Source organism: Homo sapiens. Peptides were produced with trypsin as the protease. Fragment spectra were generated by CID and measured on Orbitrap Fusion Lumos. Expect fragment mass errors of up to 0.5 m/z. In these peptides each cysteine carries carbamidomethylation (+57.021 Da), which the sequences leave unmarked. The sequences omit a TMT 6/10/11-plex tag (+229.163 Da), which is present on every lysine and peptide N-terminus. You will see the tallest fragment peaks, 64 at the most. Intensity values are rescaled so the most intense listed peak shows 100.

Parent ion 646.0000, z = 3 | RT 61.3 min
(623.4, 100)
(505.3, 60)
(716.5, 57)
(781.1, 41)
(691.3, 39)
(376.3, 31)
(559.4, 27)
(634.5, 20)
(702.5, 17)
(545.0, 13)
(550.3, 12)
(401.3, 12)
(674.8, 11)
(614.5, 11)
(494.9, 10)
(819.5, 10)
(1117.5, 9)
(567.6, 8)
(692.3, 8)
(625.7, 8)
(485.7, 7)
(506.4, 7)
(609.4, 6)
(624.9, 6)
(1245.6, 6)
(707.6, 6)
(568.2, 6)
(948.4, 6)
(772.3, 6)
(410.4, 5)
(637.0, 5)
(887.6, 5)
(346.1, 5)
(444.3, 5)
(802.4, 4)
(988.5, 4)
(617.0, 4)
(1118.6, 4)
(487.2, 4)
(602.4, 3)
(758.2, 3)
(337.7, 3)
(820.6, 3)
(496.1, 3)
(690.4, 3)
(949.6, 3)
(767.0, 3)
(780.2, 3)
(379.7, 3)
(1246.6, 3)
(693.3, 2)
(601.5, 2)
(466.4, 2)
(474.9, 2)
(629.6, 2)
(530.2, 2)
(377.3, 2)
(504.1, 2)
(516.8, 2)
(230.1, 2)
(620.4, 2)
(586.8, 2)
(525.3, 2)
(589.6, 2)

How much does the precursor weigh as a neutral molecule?
Applying (m/z − 1.00728) × 3 yields 1934.978 Da.

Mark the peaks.
376.3 (y1 +K), 505.3 (y2 +E), 691.3 (y3 +W), 819.5 (y4 +Q), 948.4 (y5 +E), 474.9 (y5^2), 525.3 (y6^2 +T), 530.2 (b2 +HY), 379.7 (b4^2 +LD), 887.6 (b5 +E), 444.3 (b5^2), 988.5 (b6 +T), 494.9 (b6^2), 1117.5 (b7 +E), 559.4 (b7^2), 1245.6 (b8 +Q), 623.4 (b8^2), 716.5 (b9^2 +W), 781.1 (b10^2 +E), 802.4 (y4-NH3), 550.3 (b7-H2O^2), 614.5 (b8-H2O^2), 377.3 (y1 M+1), 506.4 (y2 M+1), 692.3 (y3 M+1), 820.6 (y4 M+1), 949.6 (y5 M+1), 1118.6 (b7 M+1), 1246.6 (b8 M+1)

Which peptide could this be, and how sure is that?
HYLDETEQWEK
Estimated confidence: 0.99

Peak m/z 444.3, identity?
Peak at m/z 444.3, assigned b5^2: the first 5 residues (HYLDE), charge 2+.